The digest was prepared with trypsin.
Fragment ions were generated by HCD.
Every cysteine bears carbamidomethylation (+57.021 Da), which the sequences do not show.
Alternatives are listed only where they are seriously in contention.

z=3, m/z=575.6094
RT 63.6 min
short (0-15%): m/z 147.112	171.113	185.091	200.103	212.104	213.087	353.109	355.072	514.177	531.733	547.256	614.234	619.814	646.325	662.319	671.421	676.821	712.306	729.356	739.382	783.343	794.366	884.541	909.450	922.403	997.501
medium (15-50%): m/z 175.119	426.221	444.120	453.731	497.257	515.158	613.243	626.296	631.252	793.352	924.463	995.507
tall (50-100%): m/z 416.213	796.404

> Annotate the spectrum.
| m/z | ion |
|---|---|
| 175.12 | y1 |
| 426.22 | y4 |
| 497.26 | y5 |
| 626.30 | y6 |
| 739.38 | y7 |
| 796.40 | y8 |
| 924.46 | y9 |
| 995.51 | y10 |
| 631.25 | b6 |
| 453.73 | y9-H2O^2+ |
| 444.12 | b4-NH3 |
| 514.18 | b5-H2O |
| 515.16 | b5-NH3 |
| 613.24 | b6-H2O |
| 712.31 | b7-H2O |
| 783.34 | b8-H2O |
| 171.11 | internal AV |
| 200.10 | internal AQ |

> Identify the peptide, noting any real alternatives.
QGCDAVVAQGLEAGGHR - 0.99
Further peaks fit a co-eluting peptide: AGTEM(+15.99)VMPGDK, 2+, precursor 576.26. Ions: y1 147.11, y4 416.21, y5 547.26, y6 646.33, y7 793.35, y8 922.40